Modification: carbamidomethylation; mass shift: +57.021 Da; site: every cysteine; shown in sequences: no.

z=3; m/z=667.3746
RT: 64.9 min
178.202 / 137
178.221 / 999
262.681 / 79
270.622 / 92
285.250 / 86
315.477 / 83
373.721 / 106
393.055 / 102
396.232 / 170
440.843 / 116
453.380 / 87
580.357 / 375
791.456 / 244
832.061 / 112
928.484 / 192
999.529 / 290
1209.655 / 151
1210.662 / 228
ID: LRPVNPNPLATK(+114.04)GSFFK (prob. 85%)
Formula: C92H146N26O24
Calculated mass: 1999.1003 Da
Precursor error: +0.8 ppm
Matched intensity: 39%
Backbone bonds with an ion: 4 of 16
Taxon: Homo sapiens
Precursor neutral mass: 1999.102 Da
Order not fixed by the main ion series: L1-N5, P6-N7, P8-L9, T11-K17
What each peak is: y_7+ 928.484, y_8+ 999.529, y_10+ 1209.655, b_5+ 580.357, b_7+ 791.456, b_7++ 396.232

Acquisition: organism=Homo sapiens. Enzyme used for proteolysis: trypsin. Fragmentation: HCD; instrument: Orbitrap Fusion Lumos.